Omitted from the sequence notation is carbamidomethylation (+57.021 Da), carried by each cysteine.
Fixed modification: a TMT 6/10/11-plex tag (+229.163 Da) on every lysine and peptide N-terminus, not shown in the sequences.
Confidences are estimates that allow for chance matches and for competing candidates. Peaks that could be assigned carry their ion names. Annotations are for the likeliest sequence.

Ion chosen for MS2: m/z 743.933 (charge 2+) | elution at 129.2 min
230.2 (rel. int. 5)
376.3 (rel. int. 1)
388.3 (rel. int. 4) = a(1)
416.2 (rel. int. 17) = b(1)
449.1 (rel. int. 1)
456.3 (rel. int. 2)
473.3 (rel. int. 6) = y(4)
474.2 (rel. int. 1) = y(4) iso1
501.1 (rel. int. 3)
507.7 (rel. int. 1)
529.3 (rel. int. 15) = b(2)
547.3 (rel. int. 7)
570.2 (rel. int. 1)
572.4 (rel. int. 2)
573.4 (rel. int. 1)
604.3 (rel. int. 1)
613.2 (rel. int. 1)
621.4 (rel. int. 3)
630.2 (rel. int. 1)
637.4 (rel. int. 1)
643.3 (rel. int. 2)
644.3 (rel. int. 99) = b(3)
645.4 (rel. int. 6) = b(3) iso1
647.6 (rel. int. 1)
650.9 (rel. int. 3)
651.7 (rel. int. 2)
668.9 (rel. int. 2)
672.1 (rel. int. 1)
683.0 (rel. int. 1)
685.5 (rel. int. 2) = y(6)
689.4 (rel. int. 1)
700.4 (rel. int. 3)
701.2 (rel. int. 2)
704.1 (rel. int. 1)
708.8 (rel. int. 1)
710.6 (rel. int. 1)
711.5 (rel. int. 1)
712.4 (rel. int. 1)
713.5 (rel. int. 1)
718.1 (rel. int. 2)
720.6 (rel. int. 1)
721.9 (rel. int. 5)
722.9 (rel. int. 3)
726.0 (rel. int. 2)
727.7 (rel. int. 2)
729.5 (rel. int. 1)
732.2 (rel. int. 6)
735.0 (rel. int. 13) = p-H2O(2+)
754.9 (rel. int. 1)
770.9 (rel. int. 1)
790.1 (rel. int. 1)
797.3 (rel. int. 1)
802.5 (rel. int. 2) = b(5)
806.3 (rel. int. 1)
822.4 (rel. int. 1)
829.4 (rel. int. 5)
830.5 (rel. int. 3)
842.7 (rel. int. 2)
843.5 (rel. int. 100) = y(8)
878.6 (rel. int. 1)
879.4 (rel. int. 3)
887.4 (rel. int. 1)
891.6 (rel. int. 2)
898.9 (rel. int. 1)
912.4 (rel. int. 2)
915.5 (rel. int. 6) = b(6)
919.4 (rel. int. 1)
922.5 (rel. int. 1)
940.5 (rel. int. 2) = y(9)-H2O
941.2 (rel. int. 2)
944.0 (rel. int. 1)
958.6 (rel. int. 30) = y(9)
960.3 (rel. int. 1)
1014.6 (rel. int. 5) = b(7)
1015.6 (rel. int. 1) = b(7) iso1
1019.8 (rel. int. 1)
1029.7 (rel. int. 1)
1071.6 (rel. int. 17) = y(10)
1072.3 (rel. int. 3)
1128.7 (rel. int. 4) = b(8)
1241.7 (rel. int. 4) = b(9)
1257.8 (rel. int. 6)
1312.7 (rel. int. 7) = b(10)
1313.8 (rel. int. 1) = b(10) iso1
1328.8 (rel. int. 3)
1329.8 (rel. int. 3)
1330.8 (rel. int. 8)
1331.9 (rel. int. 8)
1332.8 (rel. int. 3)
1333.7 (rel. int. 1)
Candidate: WLN[Deamidated]GTLVNIAR
Confidence in the match: secure, 99%
Modified residues: deamidation on N3
Chemical formula: C65[13C]4H112N17[15N]O18
Theoretical neutral mass: 1485.8507 Da
Intensity explained: 69%
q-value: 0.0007
From protein: NEDD8-activating enzyme E1 catalytic subunit (PAPYR_10570, A0ABQ8U9H5)
Protein positions: 148-158
Residues the ladder does not order: G4-T5

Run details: Sample organism: Paratrimastix pyriformis. Experimental condition: material: cells; tmt channels: differential centrifugation subcellular fractions (LOPIT). Digestion enzyme: trypsin. The measurements used Orbitrap Fusion as the mass spectrometer and CID for fragmentation. Fragments were measured at unit resolution, so match them within 0.5 m/z.